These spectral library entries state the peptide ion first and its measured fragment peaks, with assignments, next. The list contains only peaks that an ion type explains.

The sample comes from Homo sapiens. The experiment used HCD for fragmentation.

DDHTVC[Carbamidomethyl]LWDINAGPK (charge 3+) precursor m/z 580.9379
  129.102 / 5% = y1-H2O
  130.086 / 3% = y1-NH3
  133.043 / 7% = immonium C(cam)
  147.112 / 7% = y1
  159.091 / 100% = immonium W
  173.129 / 9% = internal-TV-CO
  201.123 / 9% = internal-TV
  226.155 / 3% = y2-H2O
  244.165 / 12% = y2
  301.186 / 11% = y3
  364.638 / 3% = b6++
  368.117 / 4% = b3
  372.223 / 12% = y4
  442.216 / 9% = y8-NH3++
  451.154 / 8% = b4-H2O
  469.167 / 12% = b4
  486.266 / 21% = y5
  550.226 / 14% = b5-H2O
  568.234 / 13% = b5
  599.347 / 21% = y6
  714.376 / 74% = y7
  728.265 / 32% = b6
  823.337 / 3% = b7-H2O
  841.350 / 22% = b7
  900.464 / 27% = y8
Match confidence: 99%